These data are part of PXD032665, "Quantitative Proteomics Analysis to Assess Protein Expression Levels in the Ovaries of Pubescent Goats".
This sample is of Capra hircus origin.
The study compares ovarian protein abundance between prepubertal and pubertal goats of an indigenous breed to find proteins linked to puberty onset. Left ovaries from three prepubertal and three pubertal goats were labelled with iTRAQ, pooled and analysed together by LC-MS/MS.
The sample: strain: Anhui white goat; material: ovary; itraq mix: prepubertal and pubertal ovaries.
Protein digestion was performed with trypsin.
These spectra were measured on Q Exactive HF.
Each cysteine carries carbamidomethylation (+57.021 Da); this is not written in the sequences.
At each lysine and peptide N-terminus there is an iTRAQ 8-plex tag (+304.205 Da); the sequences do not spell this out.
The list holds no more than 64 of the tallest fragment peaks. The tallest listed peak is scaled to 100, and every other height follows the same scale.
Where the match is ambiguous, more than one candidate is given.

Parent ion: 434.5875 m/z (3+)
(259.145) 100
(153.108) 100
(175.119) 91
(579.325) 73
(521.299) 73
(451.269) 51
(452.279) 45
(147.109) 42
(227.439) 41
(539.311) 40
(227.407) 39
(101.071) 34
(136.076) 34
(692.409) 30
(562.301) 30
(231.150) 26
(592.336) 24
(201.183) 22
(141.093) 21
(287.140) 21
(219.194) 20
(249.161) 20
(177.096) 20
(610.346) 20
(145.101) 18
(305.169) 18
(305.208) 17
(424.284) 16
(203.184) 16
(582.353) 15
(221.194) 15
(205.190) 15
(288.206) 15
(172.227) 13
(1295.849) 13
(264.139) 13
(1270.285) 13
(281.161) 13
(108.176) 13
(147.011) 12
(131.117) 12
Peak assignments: 175.12 is y1 +R; 288.21 is y2 +L; 451.27 is y3 +Y; 579.33 is y4 +Q; 692.41 is y5 +L; 452.28 is b1 +F; 539.31 is b2 +S; 610.35 is b3 +A; 562.30 is y4-NH3; 521.30 is b2-H2O; 592.34 is b3-H2O; 424.28 is a1; 582.35 is a3; 101.07 is imm(Q); 136.08 is imm(Y)
Candidates:
1. FSALQYLR (high, 99%)
Formula: C54[13C]7H96N15[15N]O15
Theoretical neutral mass: 1300.7446 Da
Error: -3.0 ppm
Matched intensity: 47%
Backbone bonds with an ion: 7 of 7
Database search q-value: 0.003
Neutral mass: 1300.741 Da
Residues the ladder does not order: none